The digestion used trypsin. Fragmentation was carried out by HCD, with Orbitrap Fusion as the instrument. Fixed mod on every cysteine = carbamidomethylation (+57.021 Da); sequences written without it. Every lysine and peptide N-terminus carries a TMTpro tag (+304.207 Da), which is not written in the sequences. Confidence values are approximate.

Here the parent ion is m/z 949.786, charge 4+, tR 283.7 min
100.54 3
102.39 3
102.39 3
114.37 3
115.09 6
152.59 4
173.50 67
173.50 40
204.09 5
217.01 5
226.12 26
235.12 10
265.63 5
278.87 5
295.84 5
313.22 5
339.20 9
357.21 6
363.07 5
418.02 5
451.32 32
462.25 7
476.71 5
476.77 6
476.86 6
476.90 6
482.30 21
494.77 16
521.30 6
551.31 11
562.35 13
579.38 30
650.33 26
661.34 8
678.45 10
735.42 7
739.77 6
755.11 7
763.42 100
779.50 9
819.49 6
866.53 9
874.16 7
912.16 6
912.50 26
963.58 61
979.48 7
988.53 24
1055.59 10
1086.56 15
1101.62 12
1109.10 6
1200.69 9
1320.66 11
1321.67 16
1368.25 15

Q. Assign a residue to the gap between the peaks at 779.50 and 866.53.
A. The observed gap, 87.03, agrees with the residue mass of serine (S), 87.03.

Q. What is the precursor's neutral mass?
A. 3795.115 Da, obtained as 4 × (m/z − 1.00728).

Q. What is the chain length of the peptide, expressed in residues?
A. Residues: 29.

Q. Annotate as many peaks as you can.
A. internal PQ 226.12 | internal PH 235.12 | internal LPQ 339.20 | y1 451.32 | internal HPNL 462.25 | y6(2+) 482.30 | y2-17 562.35 | y2 579.38 | b3 650.33 | y3 678.45 | a4 735.42 | b4 763.42 | y4 779.50 | y5 866.53 | b22(3+) 912.16 | y6 963.58 | b6 988.53 | b16(2+) 1055.59 | b7 1101.62 | b8 1200.69

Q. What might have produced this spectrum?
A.
* TDELPQLVTLPHPNLHGPEILDVPSTVQK | 99%

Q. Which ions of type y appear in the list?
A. y1, y2, y3, y4, y5 and y6.

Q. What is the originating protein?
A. Fibronectin (Fn1, P11276), residues 2081 to 2109.

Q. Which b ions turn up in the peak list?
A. b3, b4, b6, b7, b8, b16 and b22.

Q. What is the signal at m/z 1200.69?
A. Peak m/z 1200.69 -> b8: the first 8 residues (TDELPQLV), charge 1+.